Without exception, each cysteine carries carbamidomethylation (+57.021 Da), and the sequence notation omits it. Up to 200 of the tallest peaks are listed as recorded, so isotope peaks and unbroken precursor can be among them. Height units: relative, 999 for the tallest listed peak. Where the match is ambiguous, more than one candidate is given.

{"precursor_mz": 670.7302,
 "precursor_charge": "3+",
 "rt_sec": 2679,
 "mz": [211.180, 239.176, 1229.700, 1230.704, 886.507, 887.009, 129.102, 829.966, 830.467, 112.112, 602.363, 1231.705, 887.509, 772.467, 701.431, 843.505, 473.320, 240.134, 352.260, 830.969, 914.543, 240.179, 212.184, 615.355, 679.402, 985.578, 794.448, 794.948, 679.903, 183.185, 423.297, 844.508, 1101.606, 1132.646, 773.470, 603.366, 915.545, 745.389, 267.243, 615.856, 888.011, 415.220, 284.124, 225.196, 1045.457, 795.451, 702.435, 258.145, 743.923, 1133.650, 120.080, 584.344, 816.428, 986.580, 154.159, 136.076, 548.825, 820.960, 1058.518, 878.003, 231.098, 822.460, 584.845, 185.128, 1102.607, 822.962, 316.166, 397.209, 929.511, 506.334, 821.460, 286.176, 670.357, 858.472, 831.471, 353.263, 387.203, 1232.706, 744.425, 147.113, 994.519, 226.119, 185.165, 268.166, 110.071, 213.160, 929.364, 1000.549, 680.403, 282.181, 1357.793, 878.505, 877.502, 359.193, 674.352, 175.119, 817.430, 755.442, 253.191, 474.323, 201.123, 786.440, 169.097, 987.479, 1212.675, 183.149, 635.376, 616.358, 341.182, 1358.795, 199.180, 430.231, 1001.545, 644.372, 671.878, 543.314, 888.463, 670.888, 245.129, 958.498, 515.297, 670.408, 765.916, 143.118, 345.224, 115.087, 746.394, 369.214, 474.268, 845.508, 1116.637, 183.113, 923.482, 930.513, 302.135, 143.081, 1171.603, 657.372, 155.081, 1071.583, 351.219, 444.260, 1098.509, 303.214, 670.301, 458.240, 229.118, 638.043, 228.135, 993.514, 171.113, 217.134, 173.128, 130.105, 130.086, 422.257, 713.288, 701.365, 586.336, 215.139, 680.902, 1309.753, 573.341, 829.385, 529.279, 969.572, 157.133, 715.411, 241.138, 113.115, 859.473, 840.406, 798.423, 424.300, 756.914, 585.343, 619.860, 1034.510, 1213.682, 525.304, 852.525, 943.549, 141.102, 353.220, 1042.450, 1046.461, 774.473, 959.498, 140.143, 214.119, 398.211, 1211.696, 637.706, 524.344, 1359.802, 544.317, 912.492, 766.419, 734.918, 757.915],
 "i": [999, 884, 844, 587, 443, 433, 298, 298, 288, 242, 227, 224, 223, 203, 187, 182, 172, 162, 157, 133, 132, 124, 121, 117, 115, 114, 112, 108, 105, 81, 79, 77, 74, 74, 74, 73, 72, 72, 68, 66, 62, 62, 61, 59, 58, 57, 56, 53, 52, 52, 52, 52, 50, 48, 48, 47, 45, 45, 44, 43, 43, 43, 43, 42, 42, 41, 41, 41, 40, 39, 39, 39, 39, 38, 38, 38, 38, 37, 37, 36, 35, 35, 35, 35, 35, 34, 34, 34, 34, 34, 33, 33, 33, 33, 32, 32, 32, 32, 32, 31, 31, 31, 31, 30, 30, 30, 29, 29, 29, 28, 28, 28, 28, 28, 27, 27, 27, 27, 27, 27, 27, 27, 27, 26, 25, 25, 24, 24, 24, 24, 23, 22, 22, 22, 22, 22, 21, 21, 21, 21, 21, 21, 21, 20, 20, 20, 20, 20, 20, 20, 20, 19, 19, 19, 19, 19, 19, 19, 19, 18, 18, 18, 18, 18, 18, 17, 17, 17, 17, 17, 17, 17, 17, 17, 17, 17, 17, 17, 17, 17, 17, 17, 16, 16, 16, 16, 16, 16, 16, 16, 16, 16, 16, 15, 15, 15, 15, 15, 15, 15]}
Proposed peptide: [+26.0157]-VLIATEKPFAAAAVEGIRK, highly likely
Mods: an acetaldehyde adduct on the N-terminus
Theoretical neutral mass: 2009.1673 Da
Precursor mass error: +0.7 ppm
Matched intensity: 79%
Bond coverage: 16 of 18
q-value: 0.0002
Residues whose order the peaks leave open: V1-L2, G16-I17
Fragment ions:
| m/z | ion |
|---|---|
| 147.113 | y1 |
| 303.214 | y2 |
| 473.320 | y4 |
| 602.363 | y5 |
| 701.431 | y6 |
| 351.219 | y6++ |
| 772.467 | y7 |
| 843.505 | y8 |
| 422.257 | y8++ |
| 914.543 | y9 |
| 985.578 | y10 |
| 1132.646 | y11 |
| 1229.700 | y12 |
| 615.355 | y12++ |
| 1357.793 | y13 |
| 679.402 | y13++ |
| 743.923 | y14++ |
| 794.448 | y15++ |
| 829.966 | y16++ |
| 886.507 | y17++ |
| 239.176 | b2 |
| 352.260 | b3 |
| 423.297 | b4 |
| 524.344 | b5 |
| 548.825 | b10++ |
| 584.344 | b11++ |
| 619.860 | b12++ |
| 1309.753 | b13 |
| 129.102 | y1-H2O |
| 130.086 | y1-NH3 |
| 755.442 | y7-NH3 |
| 1211.696 | y12-H2O |
| 1212.675 | y12-NH3 |
| 734.918 | y14-H2O++ |
| 820.960 | y16-H2O++ |
| 877.502 | y17-H2O++ |
| 506.334 | b5-H2O |
| 635.376 | b6-H2O |
| 211.180 | a2 |
| 115.087 | AA-CO internal |
| 143.081 | AA internal |
| 143.118 | AV-CO internal |
| 157.133 | IA-CO internal |
| 171.113 | AV internal |
| 185.128 | IA internal |
| 201.123 | VE-CO internal |
| 214.119 | AAA internal |
| 217.134 | PF-CO internal |
| 229.118 | VE internal |
| 231.098 | TE internal |
| 240.134 | EK-H2O internal |
| 245.129 | PF internal |
| 258.145 | EK internal |
| 268.166 | IAT-H2O internal |
| 284.124 | ATE-H2O internal |
| 286.176 | IAT internal |
| 302.135 | ATE internal |
| 316.166 | PFA internal |
| 341.182 | TEK-H2O internal |
| 359.193 | TEK internal |
| 387.203 | PFAA internal |
| 415.220 | IATE internal |
| 430.231 | ATEK internal |
| 444.260 | KPFA internal |
| 458.240 | PFAAA internal |
| 529.279 | PFAAAA internal |
| 120.080 | immonium F |
| 130.105 | y1-H2O iso1 |
| 212.184 | a2 iso1 |
| 240.179 | b2 iso1 |
| 241.138 | EK-H2O internal iso1 |
| 353.263 | b3 iso1 |
| 424.300 | b4 iso1 |
| 474.323 | y4 iso1 |
| 584.845 | b11++ iso1 |
| 585.343 | b11++ iso2 |
| 603.366 | y5 iso1 |
| 615.856 | y12++ iso1 |
| 616.358 | y12++ iso2 |
| 679.903 | y13++ iso1 |
| 680.403 | y13++ iso2 |
| 680.902 | y13++ iso3 |
| 702.435 | y6 iso1 |
| 744.425 | y14++ iso1 |
| 773.470 | y7 iso1 |
| 774.473 | y7 iso2 |
| 794.948 | y15++ iso1 |
| 795.451 | y15++ iso2 |
| 821.460 | y16-H2O++ iso1 |
| 830.467 | y16++ iso1 |
| 830.969 | y16++ iso2 |
| 831.471 | y16++ iso3 |
| 844.508 | y8 iso1 |
| 845.508 | y8 iso2 |
| 878.003 | y17-H2O++ iso1 |
| 878.505 | y17-H2O++ iso2 |
| 887.009 | y17++ iso1 |
| 887.509 | y17++ iso2 |
| 888.011 | y17++ iso3 |
| 915.545 | y9 iso1 |
| 986.580 | y10 iso1 |
| 1133.650 | y11 iso1 |
| 1213.682 | y12-NH3 iso1 |
| 1230.704 | y12 iso1 |
| 1231.705 | y12 iso2 |
| 1232.706 | y12 iso3 |
| 1358.795 | y13 iso1 |
| 1359.802 | y13 iso2 |

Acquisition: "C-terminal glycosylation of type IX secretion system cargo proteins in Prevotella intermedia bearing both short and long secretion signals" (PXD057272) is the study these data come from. Sample source (organism): Prevotella intermedia ATCC 25611 = DSM 20706. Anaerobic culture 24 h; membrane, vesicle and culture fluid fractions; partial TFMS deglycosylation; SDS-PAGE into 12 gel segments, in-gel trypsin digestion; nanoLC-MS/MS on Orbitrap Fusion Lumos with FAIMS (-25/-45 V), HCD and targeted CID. Protease for the digest: trypsin. The instrument was Orbitrap Fusion Lumos.